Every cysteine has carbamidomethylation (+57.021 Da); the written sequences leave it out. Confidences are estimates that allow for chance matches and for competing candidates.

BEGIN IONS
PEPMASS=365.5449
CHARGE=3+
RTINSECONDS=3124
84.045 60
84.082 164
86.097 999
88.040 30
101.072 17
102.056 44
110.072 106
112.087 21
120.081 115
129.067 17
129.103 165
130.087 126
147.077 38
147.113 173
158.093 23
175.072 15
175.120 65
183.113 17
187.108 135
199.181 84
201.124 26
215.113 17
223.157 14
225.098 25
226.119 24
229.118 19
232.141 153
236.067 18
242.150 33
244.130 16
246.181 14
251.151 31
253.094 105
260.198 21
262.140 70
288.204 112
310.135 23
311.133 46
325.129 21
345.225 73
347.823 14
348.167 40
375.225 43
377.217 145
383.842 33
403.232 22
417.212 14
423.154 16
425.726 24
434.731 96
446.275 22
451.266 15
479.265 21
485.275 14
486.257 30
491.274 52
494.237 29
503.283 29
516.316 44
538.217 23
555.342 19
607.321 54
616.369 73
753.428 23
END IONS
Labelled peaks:
y1 +K 147.113
y2 +D 262.140
y3 +L 375.225
y4 +Q 503.283
y5 +L 616.369
y6 +H 753.428
y6²⁺ 377.217
y7²⁺ +D 434.731
y8²⁺ +L 491.274
b4 479.265
y1-H2O 129.103
y1-NH3 130.087
y2-H2O 244.130
y4-H2O 485.275
y4-NH3 486.257
y7-H2O²⁺ 425.726
a2 199.181
a4 451.266
int LD-CO 201.124
int HL-CO 223.157
int DH-CO 225.098
int LD 229.118
int LQ 242.150
int HL 251.151
int DH 253.094
int DHLQ 494.237
immonium Q-NH3 84.045
immonium K-NH3 84.082
immonium L/I 86.097
immonium D 88.040
immonium Q 101.072
immonium H 110.072
Best match: LLDHLQLDK
Match probability: 99%
Modified residues: none | Molecular formula: C49H83N13O15 | Error: -0.3 ppm | Intensity explained: 69% | Bonds covered: 8 of 8 | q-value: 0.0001 | Source protein: Maspardin (SPG21, Q9NZD8) | Measured neutral mass: 1093.613 Da

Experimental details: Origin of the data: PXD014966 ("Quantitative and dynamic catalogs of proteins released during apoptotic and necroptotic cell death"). The sample material stems from Homo sapiens. Digestion protease: trypsin. Fragmentation: HCD.